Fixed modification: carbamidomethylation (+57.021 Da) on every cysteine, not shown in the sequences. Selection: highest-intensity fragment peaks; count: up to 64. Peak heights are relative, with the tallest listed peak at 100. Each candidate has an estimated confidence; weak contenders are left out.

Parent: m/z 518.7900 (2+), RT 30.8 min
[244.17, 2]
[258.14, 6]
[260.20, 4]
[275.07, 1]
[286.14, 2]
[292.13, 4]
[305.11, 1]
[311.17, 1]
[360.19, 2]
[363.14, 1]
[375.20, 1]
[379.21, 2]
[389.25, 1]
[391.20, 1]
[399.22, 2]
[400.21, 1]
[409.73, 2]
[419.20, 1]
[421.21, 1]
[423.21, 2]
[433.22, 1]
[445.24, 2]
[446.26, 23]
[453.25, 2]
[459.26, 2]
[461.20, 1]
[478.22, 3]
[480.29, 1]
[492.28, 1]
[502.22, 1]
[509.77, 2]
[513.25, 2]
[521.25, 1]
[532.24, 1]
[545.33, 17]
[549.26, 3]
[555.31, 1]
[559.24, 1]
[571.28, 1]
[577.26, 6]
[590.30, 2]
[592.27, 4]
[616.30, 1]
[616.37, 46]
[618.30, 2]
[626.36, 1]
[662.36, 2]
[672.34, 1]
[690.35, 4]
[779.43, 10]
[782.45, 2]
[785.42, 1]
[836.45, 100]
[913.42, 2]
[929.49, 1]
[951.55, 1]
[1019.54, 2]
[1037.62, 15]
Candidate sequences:
1. SLGYAVGEIK [weak, 50%]
2. SLGYAVGELK [weak, 50%]
Neutral mass: 1035.565 Da
Interpreted peaks, assuming the first: b3+ (258.14); y2+ (260.20); internal GYA (292.13); y3+ (389.25); internal GYAV (391.20); y8-H2O++ (409.73); b4+ (421.21); y4+ (446.26); y5+ (545.33); y6+ (616.37); y7+ (779.43); y8+ (836.45)

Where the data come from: The biological material was derived from Flavobacterium johnsoniae. Digestion: trypsin. The peptides were measured on timsTOF Pro.